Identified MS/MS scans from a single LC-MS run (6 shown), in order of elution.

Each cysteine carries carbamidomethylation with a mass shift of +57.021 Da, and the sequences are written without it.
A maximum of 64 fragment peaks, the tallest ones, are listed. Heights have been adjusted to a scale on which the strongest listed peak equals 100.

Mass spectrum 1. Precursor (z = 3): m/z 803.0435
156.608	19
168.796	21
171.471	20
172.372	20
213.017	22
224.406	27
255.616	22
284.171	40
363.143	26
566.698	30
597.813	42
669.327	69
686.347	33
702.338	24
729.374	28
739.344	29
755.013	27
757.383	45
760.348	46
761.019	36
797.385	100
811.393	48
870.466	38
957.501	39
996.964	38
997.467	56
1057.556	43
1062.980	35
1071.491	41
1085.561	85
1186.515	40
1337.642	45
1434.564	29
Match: GRELTEALSQHDFHEQNMHK
P(correct): 90%
Not ruled out: none found
Elemental formula: C101H155N33O34S
Neutral mass: 2406.109 Da
Explained peaks: y2 +HK (284.171); b6 (686.347); b7 +A (757.383); b8 +L (870.466); b9 +S (957.501); b10 +Q (1085.561); b12 +HD (1337.642); b12²⁺ (669.327); b14²⁺ +FH (811.393); b17²⁺ +EQN (996.964); b17²⁺ 13C (997.467)

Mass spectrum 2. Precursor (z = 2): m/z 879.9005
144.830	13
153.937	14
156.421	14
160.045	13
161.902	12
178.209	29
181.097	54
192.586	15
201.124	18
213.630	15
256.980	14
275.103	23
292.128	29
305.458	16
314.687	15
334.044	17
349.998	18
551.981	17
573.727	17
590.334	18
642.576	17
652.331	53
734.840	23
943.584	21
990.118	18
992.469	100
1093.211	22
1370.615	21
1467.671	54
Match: YQPSGSFPDQPYASSK
P(correct): 90%
Not ruled out: none found
Elemental formula: C79H111N19O27
Neutral mass: 1757.786 Da
Explained peaks: y6 (652.331); y9 +PDQ (992.469); y13 (1370.615); y14 +P (1467.671); b2 +YQ (292.128); b2-NH3 (275.103)

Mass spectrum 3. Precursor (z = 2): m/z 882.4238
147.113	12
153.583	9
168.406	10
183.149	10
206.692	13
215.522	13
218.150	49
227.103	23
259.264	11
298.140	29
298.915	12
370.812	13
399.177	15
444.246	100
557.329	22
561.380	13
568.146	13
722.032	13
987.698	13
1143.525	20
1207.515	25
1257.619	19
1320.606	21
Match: FNHQM(ox)GETFVLPEAK
P(correct): 90%
Not ruled out: none found
Elemental formula: C79H118N20O24S
Neutral mass: 1762.833 Da
Explained peaks: y1 +K (147.113); y2 +A (218.150); y4 +PE (444.246); y5 +L (557.329); b3 +FNH (399.177); b10 (1207.515); b11 +L (1320.606); b10-CH4SO (1143.525); int. PE (227.103); int. PEA (298.140)

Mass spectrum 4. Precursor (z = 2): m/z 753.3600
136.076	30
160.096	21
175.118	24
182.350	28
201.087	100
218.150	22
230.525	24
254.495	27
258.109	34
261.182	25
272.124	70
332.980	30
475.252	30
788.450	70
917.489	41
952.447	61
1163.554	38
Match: AEAADMESILAADAK
P(correct): 99%
Not ruled out: none found
Elemental formula: C62H104N16O25S
Neutral mass: 1504.705 Da
Explained peaks: y2 +AK (218.150); y5 +AAD (475.252); y8 +SIL (788.450); y9 +E (917.489); y11 +DM (1163.554); b2 +AE (201.087); b3 +A (272.124); int. AAD (258.109)

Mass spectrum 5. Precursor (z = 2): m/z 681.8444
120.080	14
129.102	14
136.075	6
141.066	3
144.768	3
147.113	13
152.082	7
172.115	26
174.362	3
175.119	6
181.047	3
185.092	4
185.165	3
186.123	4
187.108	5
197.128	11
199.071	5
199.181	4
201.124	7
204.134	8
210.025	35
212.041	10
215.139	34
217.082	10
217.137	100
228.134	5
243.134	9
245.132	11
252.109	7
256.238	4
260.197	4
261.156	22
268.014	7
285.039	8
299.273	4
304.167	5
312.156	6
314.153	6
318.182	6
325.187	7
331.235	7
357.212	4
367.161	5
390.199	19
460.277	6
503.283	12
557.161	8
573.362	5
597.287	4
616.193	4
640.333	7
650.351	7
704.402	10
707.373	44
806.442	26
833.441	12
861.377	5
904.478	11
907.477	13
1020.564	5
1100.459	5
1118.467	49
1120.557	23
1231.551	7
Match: EISEAEMIEAIK
P(correct): 99%
Not ruled out: none found
Elemental formula: C58H99N13O22S
Neutral mass: 1361.674 Da
Explained peaks: y1 +K (147.113); y2 +I (260.197); y3 +A (331.235); y4 +E (460.277); y5 +I (573.362); y6 +M (704.402); y7 +E (833.441); y8 +A (904.478); y10 +SE (1120.557); b2 +EI (243.134); y1-H2O (129.102); b3-H2O (312.156); a2 (215.139)

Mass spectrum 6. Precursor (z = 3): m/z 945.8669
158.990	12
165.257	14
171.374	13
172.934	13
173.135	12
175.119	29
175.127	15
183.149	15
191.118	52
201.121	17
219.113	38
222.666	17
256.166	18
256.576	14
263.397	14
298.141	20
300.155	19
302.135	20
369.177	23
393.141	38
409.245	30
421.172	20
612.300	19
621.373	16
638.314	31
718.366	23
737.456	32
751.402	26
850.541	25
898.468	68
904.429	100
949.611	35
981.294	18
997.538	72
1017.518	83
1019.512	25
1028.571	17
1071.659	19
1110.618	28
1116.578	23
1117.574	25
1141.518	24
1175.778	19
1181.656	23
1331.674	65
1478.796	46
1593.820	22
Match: IPADKILVVLLNNTGGTVLGEMNNAIR
P(correct): 90%
Not ruled out: none found
Elemental formula: C124H215N35O38S
Neutral mass: 2834.579 Da
Explained peaks: y1 +R (175.119); y6 (718.366); y8 +GE (904.429); y9 +L (1017.518); y10 +V (1116.578); y13 +GGT (1331.674); b8 (850.541); b9 +V (949.611); b11 +LL (1175.778); a2 (183.149); int. LGE (300.155); y10 13C (1117.574)

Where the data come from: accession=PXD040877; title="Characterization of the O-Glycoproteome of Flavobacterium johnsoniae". The sample under study is from Flavobacterium johnsoniae UW101. Experimental condition: strain: UW101; extract: SDS-PAGE gel bands, trypsin digest. Digestion was done with trypsin. What were the spectra measured on? Orbitrap Fusion Lumos.